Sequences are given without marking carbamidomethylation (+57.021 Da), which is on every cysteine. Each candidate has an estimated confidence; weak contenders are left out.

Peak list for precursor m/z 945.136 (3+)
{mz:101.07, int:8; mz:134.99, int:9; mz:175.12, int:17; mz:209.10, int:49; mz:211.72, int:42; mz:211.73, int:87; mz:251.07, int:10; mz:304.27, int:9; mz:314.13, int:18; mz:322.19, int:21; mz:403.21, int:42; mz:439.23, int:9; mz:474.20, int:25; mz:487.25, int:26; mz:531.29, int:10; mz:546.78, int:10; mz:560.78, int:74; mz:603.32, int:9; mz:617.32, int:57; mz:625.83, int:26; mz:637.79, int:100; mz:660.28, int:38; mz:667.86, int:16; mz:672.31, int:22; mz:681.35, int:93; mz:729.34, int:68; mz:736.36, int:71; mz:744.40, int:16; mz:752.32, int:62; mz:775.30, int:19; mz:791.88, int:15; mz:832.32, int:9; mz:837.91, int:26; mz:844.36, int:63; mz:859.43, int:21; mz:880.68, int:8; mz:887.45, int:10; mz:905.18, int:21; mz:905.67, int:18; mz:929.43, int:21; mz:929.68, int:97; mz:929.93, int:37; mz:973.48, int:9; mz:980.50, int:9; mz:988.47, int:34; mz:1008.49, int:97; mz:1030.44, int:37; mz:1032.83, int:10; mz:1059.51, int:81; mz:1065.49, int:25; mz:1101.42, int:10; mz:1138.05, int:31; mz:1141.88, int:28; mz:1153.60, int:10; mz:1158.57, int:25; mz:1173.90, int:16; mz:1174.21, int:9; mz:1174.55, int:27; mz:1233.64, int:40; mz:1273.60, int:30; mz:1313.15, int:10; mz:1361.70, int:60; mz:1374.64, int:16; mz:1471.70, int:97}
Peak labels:
m/z 175.12: y1 +R
m/z 531.29: y4 +NEL
m/z 744.40: y6 +NV
m/z 859.43: y7 +D
m/z 988.47: y8 +E
m/z 1059.51: y9 +A
m/z 1158.57: y10 +V
m/z 1273.60: y11 +D
m/z 1374.64: y12 +T
m/z 1471.70: y13 +P
m/z 736.36: y13²⁺
m/z 209.10: b2 +AH
m/z 322.19: b3 +I
m/z 973.48: b9
m/z 487.25: b9²⁺
m/z 560.78: b10²⁺ +F
m/z 1233.64: b11 +L
m/z 617.32: b11²⁺
m/z 1361.70: b12 +Q
m/z 681.35: b12²⁺
m/z 837.91: b15²⁺ +PTD
m/z 887.45: b16²⁺ +V
m/z 314.13: int PTD
m/z 101.07: Imm-Q
Candidate: AHIQDVHTAFLQPTDVAEDNVNELR as its M+1 isotope (high)
Molecular formula: C122H190N36O42 | Calculated mass: 2831.3838 Da | Explained intensity: 43% | Protein match: Zinc finger protein 462 (ZNF462, Q96JM2) | Residues: 21-45 | Protein's organism: Homo sapiens | Precursor neutral mass: 2832.386 Da (M+1 peak) | Order not fixed by the main ion series: A1-H2, Q4-A9, N20-V21, N22-L24

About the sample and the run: The sample analysed here came from Homo sapiens. Sample conditions: strain: U2OS; material: cells; extract: SUMO-modified peptides enriched; method: Q Exactive HF, unfractionated; fraction: unfractionated. For digestion, trypsin was used. Fragmentation was carried out by HCD.